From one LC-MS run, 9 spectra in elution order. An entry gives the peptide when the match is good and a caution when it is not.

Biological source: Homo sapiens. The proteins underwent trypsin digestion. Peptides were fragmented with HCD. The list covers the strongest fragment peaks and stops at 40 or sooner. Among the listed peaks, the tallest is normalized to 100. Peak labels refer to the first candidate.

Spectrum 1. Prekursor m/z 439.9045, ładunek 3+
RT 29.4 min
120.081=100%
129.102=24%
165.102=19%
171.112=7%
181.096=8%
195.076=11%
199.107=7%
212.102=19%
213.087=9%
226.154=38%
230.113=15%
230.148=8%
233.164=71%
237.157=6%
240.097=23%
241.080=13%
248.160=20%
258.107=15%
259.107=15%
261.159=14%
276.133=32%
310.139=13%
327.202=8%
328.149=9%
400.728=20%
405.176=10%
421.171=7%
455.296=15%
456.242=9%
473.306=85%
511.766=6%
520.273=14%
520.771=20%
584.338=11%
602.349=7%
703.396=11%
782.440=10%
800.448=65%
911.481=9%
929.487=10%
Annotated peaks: y2 = 248.160; y4 = 473.306; y4²⁺ = 237.157; y5 = 602.349; y6 = 703.396; y7 = 800.448; y7²⁺ = 400.728; y8 = 929.487; b2 = 261.159; y1-H2O = 129.102; y2-H2O = 230.148; y4-H2O = 455.296; y5-H2O = 584.338; y7-H2O = 782.440; y8-H2O = 911.481; y8-H2O²⁺ = 456.242; y9-H2O²⁺ = 520.273; a2 = 233.164; int PT-CO = 171.112; int PT-H2O = 181.096; int PT = 199.107; int PK = 226.154; int QE-CO = 230.113; int QE-H2O = 240.097; int QE = 258.107; int FQ = 276.133; int EPT-H2O = 310.139; int PKT = 327.202; int EPT = 328.149; int FQE = 405.176; imm F = 120.081
Possible peptides:
  IFQEPTEPKTK (secure)
Chemical formula: C60H96N14O19
Source protein: Ribonucleoside-diphosphate reductase subunit M2 (RRM2, P31350)
Order not fixed by the main ion series: I1-F2, P8-K9, T10-K11

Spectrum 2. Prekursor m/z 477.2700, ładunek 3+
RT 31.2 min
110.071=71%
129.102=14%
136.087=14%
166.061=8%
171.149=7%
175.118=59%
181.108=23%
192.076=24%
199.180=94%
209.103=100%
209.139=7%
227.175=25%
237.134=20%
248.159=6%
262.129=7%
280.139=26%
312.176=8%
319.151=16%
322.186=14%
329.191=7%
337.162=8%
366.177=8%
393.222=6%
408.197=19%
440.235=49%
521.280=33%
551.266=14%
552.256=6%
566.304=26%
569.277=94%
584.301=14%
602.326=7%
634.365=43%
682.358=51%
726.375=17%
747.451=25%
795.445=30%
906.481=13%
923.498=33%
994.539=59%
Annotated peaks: y1 = 175.118; y2 = 312.176; y3 = 440.235; y4 = 569.277; y5 = 682.358; y6 = 795.445; y7 = 923.498; y8 = 994.539; y9²⁺ = 566.304; b2 = 227.175; b6 = 634.365; b7 = 747.451; y4-H2O = 551.266; y4-NH3 = 552.256; y7-NH3 = 906.481; a2 = 199.180; int AH-CO = 181.108; int AH = 209.103; int AHA = 280.139; int IAH = 322.186; int HAQ = 337.162; int IAHA = 393.222; int AHAQ = 408.197; imm H = 110.071
Possible peptides:
  IIAHAQLLEQHR via the M+1 peak (probable)
Chemical formula: C63H105N21O17
Source protein: Multifunctional protein CAD (CAD, P27708)
Order not fixed by the main ion series: none

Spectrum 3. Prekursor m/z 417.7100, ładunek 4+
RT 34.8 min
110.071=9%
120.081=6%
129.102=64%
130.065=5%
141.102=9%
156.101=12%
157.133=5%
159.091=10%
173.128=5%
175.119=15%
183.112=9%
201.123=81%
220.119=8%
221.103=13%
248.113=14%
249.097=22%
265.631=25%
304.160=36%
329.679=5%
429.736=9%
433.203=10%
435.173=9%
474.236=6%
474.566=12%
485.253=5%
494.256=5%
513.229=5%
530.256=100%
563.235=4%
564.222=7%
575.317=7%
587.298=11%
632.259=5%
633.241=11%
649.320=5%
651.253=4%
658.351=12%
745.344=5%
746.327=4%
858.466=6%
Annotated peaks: y1 = 175.119; y2 = 304.160; y3 = 433.203; y4 = 530.256; y4²⁺ = 265.631; y5 = 658.351; y5²⁺ = 329.679; y5³⁺ = 220.119; y7 = 858.466; y7²⁺ = 429.736; y8²⁺ = 494.256; y9²⁺ = 587.298; y4-NH3 = 513.229; y8-H2O²⁺ = 485.253; a2 = 201.123; imm H = 110.071; imm W = 159.091
Possible peptides:
  DIQHWESLKPEER via the M+1 peak (probable)
Chemical formula: C73H111N21O24
Source protein: Ribonucleoside-diphosphate reductase subunit M2 (RRM2, P31350)
Order not fixed by the main ion series: D1-H4, S7-L8

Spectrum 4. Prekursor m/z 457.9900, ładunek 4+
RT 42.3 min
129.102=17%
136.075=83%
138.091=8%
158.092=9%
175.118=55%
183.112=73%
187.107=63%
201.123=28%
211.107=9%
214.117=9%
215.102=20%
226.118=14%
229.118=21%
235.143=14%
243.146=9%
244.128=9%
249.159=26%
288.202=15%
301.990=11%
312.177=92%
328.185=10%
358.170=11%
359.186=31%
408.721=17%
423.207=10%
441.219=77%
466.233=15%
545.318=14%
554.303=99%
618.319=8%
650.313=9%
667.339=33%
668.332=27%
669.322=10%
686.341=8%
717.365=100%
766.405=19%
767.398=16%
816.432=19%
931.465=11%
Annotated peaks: y1 = 175.118; y2 = 312.177; y3 = 441.219; y4 = 554.303; y5 = 717.365; y5²⁺ = 359.186; y6 = 816.432; y6²⁺ = 408.721; y7 = 931.465; y7²⁺ = 466.233; b2 = 229.118; b3 = 328.185; y1-NH3 = 158.092; y3-H2O = 423.207; b2-H2O = 211.107; b7-H2O = 767.398; a2 = 201.123; int VN[Deamidated]-CO = 187.107; int VN[Deamidated] = 215.102; int N[Deamidated]K = 244.128; imm Y = 136.075
Possible peptides:
  EVVN[Deamidated]KDVLDVYIEHR (probable)
Chemical formula: C81H129N21O27
Source protein: DNA replication licensing factor MCM7 (MCM7, P33993)
Order not fixed by the main ion series: E1-V2, N4-L8

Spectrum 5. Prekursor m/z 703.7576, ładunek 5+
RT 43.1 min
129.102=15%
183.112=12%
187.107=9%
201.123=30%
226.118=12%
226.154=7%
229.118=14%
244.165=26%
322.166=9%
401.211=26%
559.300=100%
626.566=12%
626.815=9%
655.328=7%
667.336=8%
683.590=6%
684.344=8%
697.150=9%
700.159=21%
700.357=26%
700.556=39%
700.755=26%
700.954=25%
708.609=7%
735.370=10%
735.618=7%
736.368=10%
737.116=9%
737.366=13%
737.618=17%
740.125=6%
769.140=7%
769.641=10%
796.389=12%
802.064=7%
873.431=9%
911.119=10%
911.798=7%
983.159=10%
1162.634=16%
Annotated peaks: y5 = 559.300; y10³⁺ = 401.211; y19³⁺ = 802.064; y21³⁺ = 873.431; y22³⁺ = 911.119; b2 = 229.118; b6-H2O = 667.336; a2 = 201.123; precursor-H2O⁵⁺ = 700.159; precursor-NH3⁵⁺ = 700.357; precursor-NH3⁵⁺ M+1 = 700.556; precursor-NH3⁵⁺ M+2 = 700.755; precursor-NH3⁵⁺ M+3 = 700.954
Possible peptides:
  EVVNKDVLDVYIEHRLMMEQRSRDPGMVR (uncertain)

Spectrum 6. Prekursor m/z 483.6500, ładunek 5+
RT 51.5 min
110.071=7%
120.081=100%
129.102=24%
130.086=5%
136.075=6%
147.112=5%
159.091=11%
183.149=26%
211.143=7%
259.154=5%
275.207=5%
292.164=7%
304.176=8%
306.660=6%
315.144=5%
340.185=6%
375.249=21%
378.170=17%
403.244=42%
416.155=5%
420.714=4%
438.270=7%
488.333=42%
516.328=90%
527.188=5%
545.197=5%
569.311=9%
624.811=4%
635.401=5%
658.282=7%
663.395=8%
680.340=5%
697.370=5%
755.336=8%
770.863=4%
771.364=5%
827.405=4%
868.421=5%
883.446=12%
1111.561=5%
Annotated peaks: y1 = 147.112; y2 = 275.207; y3 = 438.270; y4 = 569.311; y5 = 697.370; y6 = 883.446; y8 = 1111.561; y9²⁺ = 624.811; y11²⁺ = 770.863; y12²⁺ = 827.405; b2 = 304.176; b3 = 403.244; b4 = 516.328; b5 = 663.395; y1-H2O = 129.102; y1-NH3 = 130.086; y5-NH3 = 680.340; a3 = 375.249; a4 = 488.333; a5 = 635.401; int PI-CO = 183.149; int PI = 211.143; int YK = 292.164; int WQ = 315.144; int PIE = 340.185; int YHD = 416.155; int EYHD = 545.197; int PIEYHD = 755.336; imm H = 110.071; imm F = 120.081; imm Y = 136.075; imm W = 159.091; y11²⁺ M+1 = 771.364
Possible peptides:
  RFVIFPIEYHDIWQMYKK via the M+1 peak (probable)
Chemical formula: C118H169N27O26S
Source protein: Ribonucleoside-diphosphate reductase subunit M2 (RRM2, P31350)
Order not fixed by the main ion series: R1-F2, E8-Y9, D11-I12

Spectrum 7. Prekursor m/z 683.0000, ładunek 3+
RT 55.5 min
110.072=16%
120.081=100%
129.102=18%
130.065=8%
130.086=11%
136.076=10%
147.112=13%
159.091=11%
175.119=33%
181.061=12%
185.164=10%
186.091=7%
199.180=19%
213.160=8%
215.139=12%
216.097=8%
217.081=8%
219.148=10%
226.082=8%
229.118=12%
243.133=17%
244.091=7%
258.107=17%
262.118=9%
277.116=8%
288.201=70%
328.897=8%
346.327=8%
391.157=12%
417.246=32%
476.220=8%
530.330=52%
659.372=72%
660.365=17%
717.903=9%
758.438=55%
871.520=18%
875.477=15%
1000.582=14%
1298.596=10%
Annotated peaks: y1 = 175.119; y2 = 288.201; y3 = 417.246; y4 = 530.330; y5 = 659.372; y6 = 758.438; y7 = 871.520; y8 = 1000.582; b3 = 258.107; int LV-CO = 185.164; int LV = 213.160; int EL-CO = 215.139; int SE = 217.081; int VQ[Deamidated] = 229.118; int EL = 243.133
Possible peptides:
  ADAVQ[Deamidated]DSEMVELVELEIR (probable)
  ADAVQDSEMVELVELEIR via the M+1 peak (outside chance)
Deamidation and a 13C precursor both add about 1 Da.
Chemical formula: C86H143N21O34S
Source protein: Elongation factor Tu, mitochondrial (TUFM, P49411)
Order not fixed by the main ion series: A1-A3, V4-V10

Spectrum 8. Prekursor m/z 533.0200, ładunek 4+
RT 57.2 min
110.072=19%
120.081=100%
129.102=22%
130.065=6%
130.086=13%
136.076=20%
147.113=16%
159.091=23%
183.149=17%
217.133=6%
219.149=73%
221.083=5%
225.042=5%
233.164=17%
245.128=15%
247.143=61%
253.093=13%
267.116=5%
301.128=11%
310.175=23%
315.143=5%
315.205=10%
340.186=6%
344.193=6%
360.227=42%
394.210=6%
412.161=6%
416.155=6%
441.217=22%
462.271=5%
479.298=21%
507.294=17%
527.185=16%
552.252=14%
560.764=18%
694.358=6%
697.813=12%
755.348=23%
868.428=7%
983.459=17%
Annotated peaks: y1 = 147.113; y2 = 310.175; y3 = 441.217; y5 = 755.348; y6 = 868.428; y7 = 983.459; y8²⁺ = 560.764; b2 = 247.143; b3 = 360.227; b4 = 507.294; y1-H2O = 129.102; y1-NH3 = 130.086; y4-NH3 = 552.252; y10-H2O²⁺ = 697.813; a2 = 219.149; a4 = 479.298; int FP-CO = 217.133; int FP = 245.128; int HD = 253.093; int YH = 301.128; int WQ = 315.143; int PIE = 340.186; int YHD = 416.155; imm H = 110.072; imm F = 120.081; imm Y = 136.076; imm W = 159.091
Possible peptides:
  FVIFPIEYHDIWQMYK (secure)
Chemical formula: C106H145N21O24S
Source protein: Ribonucleoside-diphosphate reductase subunit M2 (RRM2, P31350)
Order not fixed by the main ion series: F1-V2, P5-Y8, W12-Q13

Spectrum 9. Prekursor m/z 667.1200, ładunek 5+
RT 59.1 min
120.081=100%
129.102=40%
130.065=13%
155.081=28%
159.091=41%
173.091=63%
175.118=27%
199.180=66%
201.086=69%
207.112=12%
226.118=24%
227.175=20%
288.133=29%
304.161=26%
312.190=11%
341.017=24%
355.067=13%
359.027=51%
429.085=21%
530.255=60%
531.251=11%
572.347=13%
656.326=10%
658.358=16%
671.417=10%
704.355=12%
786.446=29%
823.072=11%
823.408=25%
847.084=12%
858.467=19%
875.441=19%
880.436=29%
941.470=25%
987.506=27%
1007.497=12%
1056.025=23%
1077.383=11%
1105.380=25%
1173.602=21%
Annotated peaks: y1 = 175.118; y2 = 304.161; y4 = 530.255; y7 = 858.467; y8 = 987.506; y15²⁺ = 941.470; y20³⁺ = 823.072; y22³⁺ = 880.436; b2 = 201.086; a2 = 173.091; int WT = 288.133; imm F = 120.081; imm W = 159.091; y20³⁺ M+1 = 823.408
Possible peptides:
  AEASFWTAEEVDLSKDIQHWESLKPEER via the M+1 peak (uncertain)
  AEASFWTAEEVDLSKDIQ[Deamidated]HWESLKPEER (uncertain)
Deamidation and a 13C precursor both add about 1 Da.
Source protein: Ribonucleoside-diphosphate reductase subunit M2 (RRM2, P31350)